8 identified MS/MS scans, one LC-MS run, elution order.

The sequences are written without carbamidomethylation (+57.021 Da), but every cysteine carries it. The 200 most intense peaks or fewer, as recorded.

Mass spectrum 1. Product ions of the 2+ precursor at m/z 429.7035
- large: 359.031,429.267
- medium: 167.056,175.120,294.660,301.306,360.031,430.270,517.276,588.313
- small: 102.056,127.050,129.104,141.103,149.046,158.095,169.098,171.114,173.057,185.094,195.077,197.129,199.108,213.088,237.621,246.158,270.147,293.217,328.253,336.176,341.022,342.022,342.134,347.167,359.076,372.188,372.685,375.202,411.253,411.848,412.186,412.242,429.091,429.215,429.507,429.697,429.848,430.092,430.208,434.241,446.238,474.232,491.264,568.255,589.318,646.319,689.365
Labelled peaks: 175.120 y1 +R, 246.158 y2 +A, 375.202 y3 +E, 446.238 y4 +A, 517.276 y5 +A, 646.319 y6 +E, 372.188 y7(2+) +P, 213.088 b2 +DP, 342.134 b3 +E, 158.095 y1-NH3, 195.077 b2-H2O, 185.094 a2, 102.056 immonium E, 372.685 y7(2+) 13C
Peptide candidates:
#1 DPEAAEAR (prob. 0.99)
Calculated monoisotopic mass: 857.3879 Da
Explained intensity: 16%
Cleavages seen: 7 of 7
Taxon: Homo sapiens
Likely co-fragmented peptide: APTPGTASR (2+), giving 169.098 b2, 270.147 b3, 434.241 y4, 491.264 y5, 588.313 y6, 689.365 y7

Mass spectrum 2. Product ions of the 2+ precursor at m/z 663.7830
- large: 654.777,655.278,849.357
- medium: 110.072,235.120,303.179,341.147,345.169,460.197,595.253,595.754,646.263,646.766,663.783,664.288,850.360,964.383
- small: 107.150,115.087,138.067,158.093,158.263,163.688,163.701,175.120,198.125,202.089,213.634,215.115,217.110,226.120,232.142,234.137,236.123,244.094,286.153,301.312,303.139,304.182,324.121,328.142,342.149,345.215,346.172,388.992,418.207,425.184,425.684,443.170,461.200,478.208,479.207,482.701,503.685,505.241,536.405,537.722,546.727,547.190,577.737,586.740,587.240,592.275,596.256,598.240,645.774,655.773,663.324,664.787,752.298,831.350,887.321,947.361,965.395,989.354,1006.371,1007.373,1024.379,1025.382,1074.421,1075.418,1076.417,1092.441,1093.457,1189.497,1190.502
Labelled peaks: 175.120 y1 +R, 232.142 y2 +G, 303.179 y3 +A, 418.207 y4 +D, 505.241 y5 +S, 592.275 y6 +S, 752.298 y7 +C, 849.357 y8 +P, 425.184 y8(2+), 964.383 y9 +D, 482.701 y9(2+), 1092.441 y10 +Q, 546.727 y10(2+), 1189.497 y11 +P, 595.253 y11(2+), 235.120 b2 +HP, 478.208 b4 +QD, 1024.379 b9, 158.093 y1-NH3, 215.115 y2-NH3, 286.153 y3-NH3, 831.350 y8-H2O, 947.361 y9-NH3, 1074.421 y10-H2O, 1075.418 y10-NH3, 537.722 y10-H2O(2+), 586.740 y11-NH3(2+), 217.110 b2-H2O, 345.169 b3-H2O, 460.197 b4-H2O, 1006.371 b9-H2O, 503.685 b9-H2O(2+), 654.777 p-H2O(2+), 663.783 p(2+), 198.125 int PQ-CO, 226.120 int PQ, 244.094 int QD, 341.147 int PQD, 547.190 int PCSSD, 598.240 int PQDPC, 110.072 immonium H, 236.123 b2 13C, 304.182 y3 13C, 342.149 int PQD 13C, 346.172 b3-H2O 13C, 425.684 y8(2+) 13C, 461.200 b4-H2O 13C, 479.207 b4 13C, 587.240 y11-NH3(2+) 13C, 595.754 y11(2+) 13C, 596.256 y11(2+) 13C2, 655.278 p-H2O(2+) 13C, 655.773 p-H2O(2+) 13C2, 664.288 p(2+) 13C, 664.787 p(2+) 13C2, 850.360 y8 13C, 965.395 y9 13C, 1007.373 b9-H2O 13C, 1025.382 b9 13C, 1076.417 y10-NH3 13C, 1093.457 y10 13C, 1190.502 y11 13C
Peptide candidates:
#1 HPQDPCSSDAGR (prob. 0.99)
Calculated monoisotopic mass: 1325.5419 Da
Explained intensity: 91%
Cleavages seen: 11 of 11
Taxon: Homo sapiens

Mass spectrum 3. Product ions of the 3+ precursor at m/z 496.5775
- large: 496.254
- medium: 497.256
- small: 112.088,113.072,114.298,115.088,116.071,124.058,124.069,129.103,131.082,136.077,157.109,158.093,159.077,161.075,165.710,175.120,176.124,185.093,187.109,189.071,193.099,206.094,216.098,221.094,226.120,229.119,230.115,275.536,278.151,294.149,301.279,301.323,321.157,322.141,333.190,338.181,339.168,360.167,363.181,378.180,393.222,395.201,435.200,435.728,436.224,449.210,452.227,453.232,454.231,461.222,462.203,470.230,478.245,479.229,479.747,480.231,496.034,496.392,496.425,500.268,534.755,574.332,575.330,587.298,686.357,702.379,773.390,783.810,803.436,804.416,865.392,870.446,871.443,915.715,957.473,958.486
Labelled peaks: 175.120 y1 +R, 500.268 y4 +STH, 587.298 y5 +S, 294.149 y5(2+), 686.357 y6 +V, 773.390 y7 +S, 870.446 y8 +P, 435.728 y8(2+), 957.473 y9 +S, 159.077 b2 +SA, 216.098 b3 +G, 157.109 y1-H2O, 158.093 y1-NH3, 470.230 y9-H2O(2+), 534.755 y10-H2O(2+), 131.082 a2, 185.093 int SP, 187.109 int SV, 229.119 int VE, 112.088 immonium R-NH3, 176.124 y1 13C, 436.224 y8(2+) 13C, 871.443 y8 13C, 958.486 y9 13C
Peptide candidates:
#1 SAGSVESPSVSSTHR (prob. 0.99)
Calculated monoisotopic mass: 1486.7012 Da
Explained intensity: 9%
Cleavages seen: 9 of 14
Taxon: Homo sapiens

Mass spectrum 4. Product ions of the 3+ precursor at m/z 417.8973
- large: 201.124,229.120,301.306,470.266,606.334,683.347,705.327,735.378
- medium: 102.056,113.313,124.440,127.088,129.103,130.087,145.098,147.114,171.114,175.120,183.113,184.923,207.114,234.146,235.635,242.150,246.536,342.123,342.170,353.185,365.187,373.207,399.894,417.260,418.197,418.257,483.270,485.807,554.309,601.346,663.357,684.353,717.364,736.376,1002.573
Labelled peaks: 147.114 y1 +K, 373.207 y3 +PE, 470.266 y4 +P, 235.635 y4(2+), 483.270 b5, 554.309 b6 +A, 683.347 b7 +E, 129.103 y1-H2O, 130.087 y1-NH3, 102.056 immonium E, 684.353 b7 13C
Peptide candidates:
#1 RPGTAAEVPPEK (prob. 0.99)
Calculated monoisotopic mass: 1250.6619 Da
Explained intensity: 25%
Cleavages seen: 6 of 11
Taxon: Homo sapiens

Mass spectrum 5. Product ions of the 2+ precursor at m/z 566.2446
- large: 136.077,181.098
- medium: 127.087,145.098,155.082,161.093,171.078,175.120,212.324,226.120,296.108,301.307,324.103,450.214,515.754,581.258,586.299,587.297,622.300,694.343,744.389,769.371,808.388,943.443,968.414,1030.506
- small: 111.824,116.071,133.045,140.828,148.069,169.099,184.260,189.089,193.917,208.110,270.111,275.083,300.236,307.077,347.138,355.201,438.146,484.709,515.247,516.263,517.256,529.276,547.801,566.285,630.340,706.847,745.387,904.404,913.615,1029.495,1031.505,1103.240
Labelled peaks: 175.120 y1 +R, 450.214 y3 +M[Oxidation]Q, 581.258 y4 +M, 694.343 y5 +L, 808.388 y6 +N, 968.414 y7 +C, 484.709 y7(2+), 324.103 b2 +YC, 438.146 b3 +N, 517.256 y4-CH4SO, 630.340 y5-CH4SO, 744.389 y6-CH4SO, 904.404 y7-CH4SO, 296.108 a2, 133.045 immonium C(cam), 136.077 immonium Y, 745.387 y6-CH4SO 13C
Peptide candidates:
#1 YCNLMM[Oxidation]QR (prob. 0.90)
#2 YCNLM[Oxidation]MQR (prob. 0.10)
The doubt is over which residue is modified.
Calculated monoisotopic mass: 1130.4671 Da
Explained intensity: 40%
Cleavages seen: 6 of 7
Taxon: Homo sapiens

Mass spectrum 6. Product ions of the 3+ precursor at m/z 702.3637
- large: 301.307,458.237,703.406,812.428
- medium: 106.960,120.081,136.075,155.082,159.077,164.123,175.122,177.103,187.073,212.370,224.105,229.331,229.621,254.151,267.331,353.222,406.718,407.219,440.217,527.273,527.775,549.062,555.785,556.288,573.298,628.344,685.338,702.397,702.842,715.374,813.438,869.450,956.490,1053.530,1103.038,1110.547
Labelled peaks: 175.122 y1 +R, 458.237 y4 +PGE, 229.621 y4(2+), 628.344 y6 +GL, 715.374 y7 +S, 812.428 y8 +P, 406.718 y8(2+), 869.450 y9 +G, 956.490 y10 +S, 1053.530 y11 +P, 527.273 y11(2+), 1110.547 y12 +G, 555.785 y12(2+), 187.073 b2 +GE, 440.217 b5 +PGV, 159.077 a2, 155.082 int PG, 254.151 int PGV, 353.222 int PGVV, 407.219 y8(2+) 13C, 527.775 y11(2+) 13C, 556.288 y12(2+) 13C, 813.438 y8 13C
Peptide candidates:
#1 GEPGVVGAVGTAGPSGPSGLPGER (prob. 0.90)
Calculated monoisotopic mass: 2104.0549 Da
Explained intensity: 60%
Cleavages seen: 11 of 23
Taxon: Homo sapiens

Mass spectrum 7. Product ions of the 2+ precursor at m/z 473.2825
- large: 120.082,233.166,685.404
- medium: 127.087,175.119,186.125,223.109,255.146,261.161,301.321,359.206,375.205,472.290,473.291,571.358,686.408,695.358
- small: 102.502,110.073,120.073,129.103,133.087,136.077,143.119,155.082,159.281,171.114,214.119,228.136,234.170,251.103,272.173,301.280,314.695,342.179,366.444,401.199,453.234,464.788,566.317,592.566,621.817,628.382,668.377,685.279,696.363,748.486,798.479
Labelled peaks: 175.119 y1 +R, 272.173 y2 +P, 359.206 y3 +S, 571.358 y5 +VL, 685.404 y6 +N, 798.479 y7 +L, 261.161 b2 +FL, 375.205 b3 +N, 255.146 y2-NH3, 342.179 y3-NH3, 228.136 y4-NH3(2+), 668.377 y6-NH3, 233.166 a2, 186.125 int NV-CO, 214.119 int NV, 120.082 immonium F, 234.170 a2 13C, 686.408 y6 13C
Peptide candidates:
#1 FLNVLSPR (prob. 0.99)
Calculated monoisotopic mass: 944.5444 Da
Explained intensity: 64%
Cleavages seen: 6 of 7
Taxon: Homo sapiens

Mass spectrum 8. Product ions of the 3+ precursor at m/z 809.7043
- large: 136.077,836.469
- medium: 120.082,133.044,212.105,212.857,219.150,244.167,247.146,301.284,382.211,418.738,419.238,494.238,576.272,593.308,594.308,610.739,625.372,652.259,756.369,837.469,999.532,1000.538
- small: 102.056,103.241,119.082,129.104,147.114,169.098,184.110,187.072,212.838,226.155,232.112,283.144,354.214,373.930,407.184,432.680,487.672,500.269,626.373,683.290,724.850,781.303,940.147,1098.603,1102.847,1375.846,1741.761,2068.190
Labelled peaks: 147.114 y1 +K, 244.167 y2 +P, 625.372 y6, 836.469 y8 +PN, 418.738 y8(2+), 999.532 y9 +Y, 500.269 y9(2+), 1098.603 y10 +V, 247.146 b2 +VF, 652.259 b5 +CNM, 781.303 b6 +E, 129.104 y1-H2O, 226.155 y2-H2O, 219.150 a2, 169.098 int PA, 184.110 int PN-CO, 187.072 int GE, 212.105 int PN, 283.144 int NPA, 382.211 int PANV, 494.238 int PNPAN, 593.308 int PNPANV, 102.056 immonium E, 120.082 immonium F, 133.044 immonium C(cam), 136.077 immonium Y, 419.238 y8(2+) 13C, 594.308 int PNPANV 13C, 626.373 y6 13C, 837.469 y8 13C, 1000.538 y9 13C
Peptide candidates:
#1 VFCNMETGETCVYPNPANVPK (prob. 0.99)
Calculated monoisotopic mass: 2426.0705 Da
Explained intensity: 79%
Cleavages seen: 9 of 20
Taxon: Homo sapiens

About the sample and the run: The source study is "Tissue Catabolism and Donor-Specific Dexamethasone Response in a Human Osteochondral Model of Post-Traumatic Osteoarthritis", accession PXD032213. The sample originates from Homo sapiens. Sample conditions: material: explant culture medium; clinical group: normal (Collins grade 0-1); treatment: no treatment; time: pooled medium days 3-21; medium: low-glucose phenol red-free DMEM. The proteins had been digested by trypsin. The mass spectrometer used was Q Exactive HF-X, with HCD as the fragmentation method.